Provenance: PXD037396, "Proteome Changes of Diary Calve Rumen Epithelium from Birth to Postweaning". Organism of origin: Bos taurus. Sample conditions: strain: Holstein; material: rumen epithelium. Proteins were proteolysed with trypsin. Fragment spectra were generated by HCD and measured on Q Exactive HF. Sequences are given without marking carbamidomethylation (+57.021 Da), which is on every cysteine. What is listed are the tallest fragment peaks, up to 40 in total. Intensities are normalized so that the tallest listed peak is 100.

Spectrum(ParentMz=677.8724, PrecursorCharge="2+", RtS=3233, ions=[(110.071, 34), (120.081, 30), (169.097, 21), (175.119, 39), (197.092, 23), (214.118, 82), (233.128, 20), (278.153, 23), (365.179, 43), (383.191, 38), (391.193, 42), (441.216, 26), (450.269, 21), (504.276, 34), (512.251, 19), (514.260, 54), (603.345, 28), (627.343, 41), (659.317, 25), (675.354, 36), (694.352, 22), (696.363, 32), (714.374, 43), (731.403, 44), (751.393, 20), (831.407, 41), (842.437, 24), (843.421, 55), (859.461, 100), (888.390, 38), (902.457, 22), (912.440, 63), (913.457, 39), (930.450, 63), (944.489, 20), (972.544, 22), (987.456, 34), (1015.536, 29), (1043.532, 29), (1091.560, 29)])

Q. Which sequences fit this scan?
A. [-17.0265]-QLGTIQQVISER (99%)

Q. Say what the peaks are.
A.
175.12: y1
365.18: b4-H2O
383.19: b4
391.19: y3
504.28: y4
603.35: y5
714.37: y6-NH3
731.40: y6
842.44: y7-NH3
859.46: y7
972.54: y8
Further peaks fit a co-eluting peptide: RLEDLSESIVNDFAYMK (3+, m/z 677.34): y2 278.15, y3 441.22, y4 512.25, b4 514.26, b5 627.34, y5 659.32, b7 843.42, y7 888.39, b8 930.45, y8 987.46, b9 1043.53